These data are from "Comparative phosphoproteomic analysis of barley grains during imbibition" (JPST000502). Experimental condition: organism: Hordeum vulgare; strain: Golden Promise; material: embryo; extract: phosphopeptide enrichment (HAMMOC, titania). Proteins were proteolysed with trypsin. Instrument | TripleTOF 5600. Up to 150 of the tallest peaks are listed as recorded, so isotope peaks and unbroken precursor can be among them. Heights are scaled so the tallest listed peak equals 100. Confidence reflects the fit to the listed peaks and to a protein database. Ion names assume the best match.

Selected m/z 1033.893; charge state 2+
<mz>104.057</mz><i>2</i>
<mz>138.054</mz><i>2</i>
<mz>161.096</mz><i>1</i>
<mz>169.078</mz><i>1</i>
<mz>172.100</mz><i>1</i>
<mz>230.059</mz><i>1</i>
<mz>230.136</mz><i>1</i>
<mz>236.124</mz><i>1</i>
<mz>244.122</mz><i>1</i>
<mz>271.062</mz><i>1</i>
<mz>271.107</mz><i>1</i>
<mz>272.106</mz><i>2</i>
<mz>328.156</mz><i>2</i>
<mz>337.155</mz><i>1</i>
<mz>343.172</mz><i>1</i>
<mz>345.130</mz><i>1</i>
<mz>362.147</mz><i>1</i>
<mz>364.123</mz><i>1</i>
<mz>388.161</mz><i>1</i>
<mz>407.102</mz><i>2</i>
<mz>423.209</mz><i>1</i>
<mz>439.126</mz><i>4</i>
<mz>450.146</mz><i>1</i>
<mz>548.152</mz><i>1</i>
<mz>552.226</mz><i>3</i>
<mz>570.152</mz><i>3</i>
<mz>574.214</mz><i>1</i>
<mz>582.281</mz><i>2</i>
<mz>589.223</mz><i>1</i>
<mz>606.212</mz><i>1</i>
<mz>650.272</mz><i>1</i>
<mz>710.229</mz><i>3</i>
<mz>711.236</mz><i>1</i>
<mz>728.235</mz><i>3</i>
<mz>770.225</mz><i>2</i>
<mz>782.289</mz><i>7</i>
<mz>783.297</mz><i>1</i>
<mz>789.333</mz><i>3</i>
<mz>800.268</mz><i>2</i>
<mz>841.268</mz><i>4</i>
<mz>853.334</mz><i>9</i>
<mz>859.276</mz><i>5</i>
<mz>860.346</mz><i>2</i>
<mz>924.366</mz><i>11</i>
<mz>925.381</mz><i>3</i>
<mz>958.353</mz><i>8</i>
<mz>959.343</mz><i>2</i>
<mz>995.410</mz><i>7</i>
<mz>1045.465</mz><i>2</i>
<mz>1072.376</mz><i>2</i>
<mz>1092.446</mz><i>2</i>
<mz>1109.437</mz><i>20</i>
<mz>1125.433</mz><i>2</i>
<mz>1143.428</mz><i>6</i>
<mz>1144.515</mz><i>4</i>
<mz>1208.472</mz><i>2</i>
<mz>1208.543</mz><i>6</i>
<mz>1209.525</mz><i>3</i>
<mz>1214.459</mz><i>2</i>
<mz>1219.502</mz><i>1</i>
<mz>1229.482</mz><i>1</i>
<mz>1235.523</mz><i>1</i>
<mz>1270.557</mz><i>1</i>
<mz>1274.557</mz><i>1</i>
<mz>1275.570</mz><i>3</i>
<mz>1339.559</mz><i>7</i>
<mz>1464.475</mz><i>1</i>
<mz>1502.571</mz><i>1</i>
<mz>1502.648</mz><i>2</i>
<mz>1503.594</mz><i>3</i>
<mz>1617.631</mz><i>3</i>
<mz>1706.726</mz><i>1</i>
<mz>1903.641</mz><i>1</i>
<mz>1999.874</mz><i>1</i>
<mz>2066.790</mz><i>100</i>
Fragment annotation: b3-H2O at 272.11 | int(MC[Carbamidomethyl]D) at 407.10 | int(C[Carbamidomethyl]DY) at 439.13 | b4 at 450.15 | y4 at 552.23 | b6-H2O at 710.23 | b6-H2O 13C at 711.24 | b6 at 728.24 | y6 at 782.29 | y6 13C at 783.30 | b7-H2O at 841.27 | y7 at 853.33 | b7 at 859.28 | y8 at 924.37 | b8 at 958.35 | y9 at 995.41 | b9 at 1072.38 | y10 at 1109.44 | b10-H2O at 1125.43 | b10 at 1143.43 | y11-CH4SO at 1144.52 | b11 at 1214.46 | y12 at 1339.56 | y14 at 1617.63 | b17-NH3 at 1903.64
Peptide: ASMC[Carbamidomethyl]DYMVNAAADDEEM[Oxidation]K
How sure: 99%
Calculated mass: 2065.7737 Da
Bond coverage: 9 of 17
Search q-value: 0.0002
Neutral mass: 2065.771 Da
Residues whose order the peaks leave open: A1-C4, D5-Y6, E15-K18